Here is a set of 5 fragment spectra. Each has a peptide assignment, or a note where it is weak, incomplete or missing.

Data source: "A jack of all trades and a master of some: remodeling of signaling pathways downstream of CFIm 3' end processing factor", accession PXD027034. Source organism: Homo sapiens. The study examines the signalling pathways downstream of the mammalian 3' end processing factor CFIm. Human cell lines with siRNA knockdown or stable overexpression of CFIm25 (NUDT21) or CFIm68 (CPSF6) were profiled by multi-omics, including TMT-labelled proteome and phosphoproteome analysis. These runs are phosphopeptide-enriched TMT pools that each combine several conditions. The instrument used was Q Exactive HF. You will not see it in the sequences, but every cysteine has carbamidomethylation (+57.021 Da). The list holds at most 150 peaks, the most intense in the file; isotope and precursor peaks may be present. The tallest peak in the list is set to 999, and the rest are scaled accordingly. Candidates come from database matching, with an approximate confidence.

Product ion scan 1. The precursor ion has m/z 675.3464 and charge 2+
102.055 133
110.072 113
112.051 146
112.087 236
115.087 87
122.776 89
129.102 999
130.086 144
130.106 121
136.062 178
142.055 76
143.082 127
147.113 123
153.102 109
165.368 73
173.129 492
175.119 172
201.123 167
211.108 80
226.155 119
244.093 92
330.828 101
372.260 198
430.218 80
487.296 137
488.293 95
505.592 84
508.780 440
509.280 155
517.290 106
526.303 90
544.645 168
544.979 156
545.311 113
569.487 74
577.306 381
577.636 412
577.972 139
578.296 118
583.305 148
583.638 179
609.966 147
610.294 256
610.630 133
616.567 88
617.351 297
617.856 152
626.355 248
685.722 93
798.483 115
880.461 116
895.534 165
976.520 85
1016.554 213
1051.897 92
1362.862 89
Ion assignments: nothing assigned
ID: no confident match

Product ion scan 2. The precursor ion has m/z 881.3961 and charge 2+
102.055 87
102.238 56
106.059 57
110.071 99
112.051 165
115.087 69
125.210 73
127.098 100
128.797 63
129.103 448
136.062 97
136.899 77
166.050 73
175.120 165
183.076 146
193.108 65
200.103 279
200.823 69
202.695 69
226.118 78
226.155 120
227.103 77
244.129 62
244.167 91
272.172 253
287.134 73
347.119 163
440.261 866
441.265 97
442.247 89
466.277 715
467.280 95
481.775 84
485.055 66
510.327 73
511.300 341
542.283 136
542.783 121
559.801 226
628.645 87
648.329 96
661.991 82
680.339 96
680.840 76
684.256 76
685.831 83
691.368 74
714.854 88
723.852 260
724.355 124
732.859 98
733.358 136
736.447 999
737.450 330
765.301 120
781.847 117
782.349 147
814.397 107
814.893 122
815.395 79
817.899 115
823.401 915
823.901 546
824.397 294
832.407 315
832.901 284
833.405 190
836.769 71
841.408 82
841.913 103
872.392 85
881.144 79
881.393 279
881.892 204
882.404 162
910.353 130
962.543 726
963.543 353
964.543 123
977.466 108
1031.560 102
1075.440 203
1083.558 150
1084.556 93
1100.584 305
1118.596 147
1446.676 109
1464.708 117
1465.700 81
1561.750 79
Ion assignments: 175.120 is y1 +R, 272.172 is y2 +P, 440.261 is y4 +PA, 511.300 is y5 +A, 736.447 is y7 +PK, 962.543 is y9 +PE, 481.775 is y9²⁺, 781.847 is y15²⁺, 200.103 is b2 +AQ, 287.134 is b3 +S, 1031.560 is y10-H3PO4, 1118.596 is y11-H3PO4, 559.801 is y11-H3PO4²⁺, 1464.708 is y15-H3PO4, 732.859 is y15-H3PO4²⁺, 183.076 is b2-NH3, 832.407 is precursor-H3PO4²⁺, 872.392 is precursor-H2O²⁺, 881.393 is precursor²⁺, 226.155 is int PK, 227.103 is int PE, 347.119 is int SGSD, 102.055 is imm E, 441.265 is y4 iso1, 733.358 is y15-H3PO4²⁺ iso1, 737.450 is y7 iso1, 782.349 is y15²⁺ iso1, 832.901 is precursor-H3PO4²⁺ iso1, 833.405 is precursor-H3PO4²⁺ iso2, 881.892 is precursor²⁺ iso1, 882.404 is precursor²⁺ iso2, 963.543 is y9 iso1, 964.543 is y9 iso2, 1465.700 is y15-H3PO4 iso1
ID: AQSGSDSS(+79.97)PEPKAPAPR (90%); else AQSGSDS(+79.97)SPEPKAPAPR (5%)
The doubt is over which residue is modified.
From protein: Serine/arginine repetitive matrix protein 2 (SRRM2, Q9UQ35)
Species: Homo sapiens

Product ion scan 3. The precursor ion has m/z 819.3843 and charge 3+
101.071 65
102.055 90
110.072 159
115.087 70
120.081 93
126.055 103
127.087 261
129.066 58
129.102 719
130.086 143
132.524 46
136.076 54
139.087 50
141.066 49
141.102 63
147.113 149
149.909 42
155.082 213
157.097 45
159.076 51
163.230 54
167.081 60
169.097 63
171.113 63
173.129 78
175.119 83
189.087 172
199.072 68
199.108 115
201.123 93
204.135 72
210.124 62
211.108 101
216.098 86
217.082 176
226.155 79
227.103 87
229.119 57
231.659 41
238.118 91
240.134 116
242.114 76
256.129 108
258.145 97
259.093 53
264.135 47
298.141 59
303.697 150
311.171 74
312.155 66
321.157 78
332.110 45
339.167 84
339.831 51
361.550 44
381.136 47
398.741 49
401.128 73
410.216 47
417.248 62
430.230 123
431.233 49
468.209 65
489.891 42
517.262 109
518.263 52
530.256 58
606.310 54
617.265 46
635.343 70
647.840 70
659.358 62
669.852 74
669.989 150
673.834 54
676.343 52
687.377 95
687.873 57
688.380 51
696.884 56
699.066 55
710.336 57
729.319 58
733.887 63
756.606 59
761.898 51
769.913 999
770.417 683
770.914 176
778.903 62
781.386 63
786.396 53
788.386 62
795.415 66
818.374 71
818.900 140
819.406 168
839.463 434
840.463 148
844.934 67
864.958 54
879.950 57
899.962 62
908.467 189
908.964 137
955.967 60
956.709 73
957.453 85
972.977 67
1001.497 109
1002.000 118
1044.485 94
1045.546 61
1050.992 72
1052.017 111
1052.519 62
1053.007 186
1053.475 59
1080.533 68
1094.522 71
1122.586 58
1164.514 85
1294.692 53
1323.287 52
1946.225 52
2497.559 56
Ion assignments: 147.113 is y1 +K, 204.135 is y2 +G, 430.230 is y4 +PE, 517.262 is y5 +S, 839.463 is y8 +PPK, 957.453 is y18²⁺, 155.082 is b2 +GP, 256.129 is b3 +T, 129.102 is y1-H2O, 130.086 is y1-NH3, 1045.546 is y10-H3PO4, 673.834 is y13-H3PO4²⁺, 879.950 is y17-H3PO4²⁺, 1001.497 is y20-H3PO4²⁺, 1052.017 is y21-H3PO4²⁺, 238.118 is b3-H2O, 339.167 is b4-H2O, 1053.475 is b21-H2O²⁺, 127.087 is a2, 102.055 is imm E, 110.072 is imm H, 431.233 is y4 iso1, 518.263 is y5 iso1, 840.463 is y8 iso1, 1002.000 is y20-H3PO4²⁺ iso1, 1052.519 is y21-H3PO4²⁺ iso1
ID: GPTTGEGALDLSDVHS(+79.97)PPKSPEGK (90%); else GPTTGEGALDLS(+79.97)DVHSPPKSPEGK (10%)
The doubt is over which residue is modified.
From protein: Centrosomal protein 43 (CEP43, O95684)
Species: Homo sapiens

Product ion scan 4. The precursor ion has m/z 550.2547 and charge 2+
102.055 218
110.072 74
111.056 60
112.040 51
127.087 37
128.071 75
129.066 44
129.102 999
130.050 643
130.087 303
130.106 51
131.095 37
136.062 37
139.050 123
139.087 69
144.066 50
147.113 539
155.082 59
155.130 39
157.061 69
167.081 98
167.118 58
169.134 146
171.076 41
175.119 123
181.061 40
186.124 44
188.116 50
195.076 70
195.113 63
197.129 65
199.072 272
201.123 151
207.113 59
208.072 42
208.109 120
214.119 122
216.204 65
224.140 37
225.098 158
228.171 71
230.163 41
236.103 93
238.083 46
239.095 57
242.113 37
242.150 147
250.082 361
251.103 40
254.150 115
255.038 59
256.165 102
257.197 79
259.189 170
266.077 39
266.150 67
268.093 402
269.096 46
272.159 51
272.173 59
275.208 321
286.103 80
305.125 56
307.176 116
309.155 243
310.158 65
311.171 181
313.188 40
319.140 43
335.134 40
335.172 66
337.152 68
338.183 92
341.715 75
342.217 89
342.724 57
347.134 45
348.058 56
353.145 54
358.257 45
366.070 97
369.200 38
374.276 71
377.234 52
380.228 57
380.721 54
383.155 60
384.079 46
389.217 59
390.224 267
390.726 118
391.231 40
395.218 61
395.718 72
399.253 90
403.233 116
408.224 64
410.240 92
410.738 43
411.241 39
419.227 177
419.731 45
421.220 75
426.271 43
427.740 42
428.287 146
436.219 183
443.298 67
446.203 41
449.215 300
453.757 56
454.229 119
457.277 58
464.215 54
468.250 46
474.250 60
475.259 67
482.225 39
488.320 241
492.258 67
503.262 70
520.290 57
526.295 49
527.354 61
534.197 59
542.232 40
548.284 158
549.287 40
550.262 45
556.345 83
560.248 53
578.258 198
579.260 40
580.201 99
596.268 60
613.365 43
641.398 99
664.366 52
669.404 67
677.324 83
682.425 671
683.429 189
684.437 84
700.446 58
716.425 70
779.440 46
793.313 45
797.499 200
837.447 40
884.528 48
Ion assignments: 147.113 is y1 +K, 275.208 is y2 +K, 390.224 is y3 +D, 716.425 is y6 +TKP, 384.079 is b3 +ESS(+79.97), 129.102 is y1-H2O, 130.087 is y1-NH3, 257.197 is y2-H2O, 199.072 is b2-H2O, 286.103 is b3-H3PO4, 366.070 is b3-H2O, 347.134 is b6-NH3²⁺, 102.055 is a1, 550.262 is precursor²⁺, 130.106 is y1-H2O iso1, 391.231 is y3 iso1
ID: ESS(+79.97)TKPDKK (60%); else ES(+79.97)STKPDKK (35%)
The doubt is over which residue is modified.
From protein: Ubinuclein-1 (UBN1, Q9NPG3)
Species: Homo sapiens

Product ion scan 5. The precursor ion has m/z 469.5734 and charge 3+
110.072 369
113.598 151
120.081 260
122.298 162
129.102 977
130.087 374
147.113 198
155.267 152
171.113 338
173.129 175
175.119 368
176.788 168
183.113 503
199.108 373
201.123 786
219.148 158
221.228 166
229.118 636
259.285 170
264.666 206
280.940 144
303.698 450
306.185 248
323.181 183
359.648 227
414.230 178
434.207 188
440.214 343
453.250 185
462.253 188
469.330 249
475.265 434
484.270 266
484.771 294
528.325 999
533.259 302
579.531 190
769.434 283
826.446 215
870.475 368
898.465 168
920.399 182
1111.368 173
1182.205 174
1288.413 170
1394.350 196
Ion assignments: 147.113 is y1 +K, 528.325 is y4 +PQR, 264.666 is y4²⁺, 434.207 is y7²⁺ +GTT(+79.97), 533.259 is y9²⁺ +PT, 229.118 is b2 +LD, 129.102 is y1-H2O, 130.087 is y1-NH3, 306.185 is y5-H3PO4²⁺, 769.434 is y7-H3PO4, 870.475 is y8-H3PO4, 484.270 is y9-H3PO4²⁺, 201.123 is a2, 484.771 is y9-H3PO4²⁺ iso1
ID: LDIPTGTT(+79.97)PQRK (90%); else LDIPTGT(+79.97)TPQRK (10%)
The doubt is over which residue is modified.
From protein: Kinesin-like protein KIF11 (KIF11, P52732)
Species: Homo sapiens